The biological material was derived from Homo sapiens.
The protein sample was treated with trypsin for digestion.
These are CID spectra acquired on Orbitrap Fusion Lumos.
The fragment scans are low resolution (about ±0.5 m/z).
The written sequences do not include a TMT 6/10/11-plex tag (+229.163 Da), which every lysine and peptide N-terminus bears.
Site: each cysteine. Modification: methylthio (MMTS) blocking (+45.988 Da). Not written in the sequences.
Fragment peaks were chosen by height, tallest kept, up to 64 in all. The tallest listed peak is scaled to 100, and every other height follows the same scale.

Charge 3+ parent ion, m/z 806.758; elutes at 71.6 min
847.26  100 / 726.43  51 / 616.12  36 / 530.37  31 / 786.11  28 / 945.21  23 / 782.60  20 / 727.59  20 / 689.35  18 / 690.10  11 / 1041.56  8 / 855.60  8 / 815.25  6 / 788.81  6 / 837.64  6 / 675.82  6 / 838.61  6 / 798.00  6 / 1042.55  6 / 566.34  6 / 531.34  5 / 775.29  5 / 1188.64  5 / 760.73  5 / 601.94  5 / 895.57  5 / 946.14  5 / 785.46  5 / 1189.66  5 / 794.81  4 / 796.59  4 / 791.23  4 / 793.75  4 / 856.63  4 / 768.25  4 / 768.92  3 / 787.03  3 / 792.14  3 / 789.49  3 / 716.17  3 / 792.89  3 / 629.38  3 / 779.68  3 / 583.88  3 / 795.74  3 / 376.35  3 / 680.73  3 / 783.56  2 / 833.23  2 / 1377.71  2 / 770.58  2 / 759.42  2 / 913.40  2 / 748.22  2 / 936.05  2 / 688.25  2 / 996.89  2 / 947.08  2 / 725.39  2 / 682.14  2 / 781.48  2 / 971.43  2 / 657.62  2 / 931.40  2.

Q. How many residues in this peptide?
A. The peptide is 17 residues long.

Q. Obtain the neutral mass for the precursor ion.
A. Applying (m/z − 1.00728) × 3 yields 2417.252 Da.

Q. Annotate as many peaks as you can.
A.
| m/z | ion |
|---|---|
| 376.35 | y1 |
| 530.37 | y3 |
| 629.38 | y4 |
| 726.43 | y5 |
| 855.60 | y6 |
| 1041.56 | y7 |
| 1188.64 | y8 |
| 566.34 | b8^2+ |
| 616.12 | b9^2+ |
| 1377.71 | b10 |
| 689.35 | b10^2+ |
| 782.60 | b11^2+ |
| 847.26 | b12^2+ |
| 895.57 | b13^2+ |
| 945.21 | b14^2+ |
| 531.34 | y3 isotope |
| 727.59 | y5 isotope |
| 856.63 | y6 isotope |
| 1042.55 | y7 isotope |
| 1189.66 | y8 isotope |

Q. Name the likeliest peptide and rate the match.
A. DVTHSTM(+15.99)NVFWEPVPGK (almost certain, 98%)

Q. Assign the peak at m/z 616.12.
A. The ion at m/z 616.12 is b9^2+, corresponding to the first 9 residues (DVTHSTMNV), charge 2+.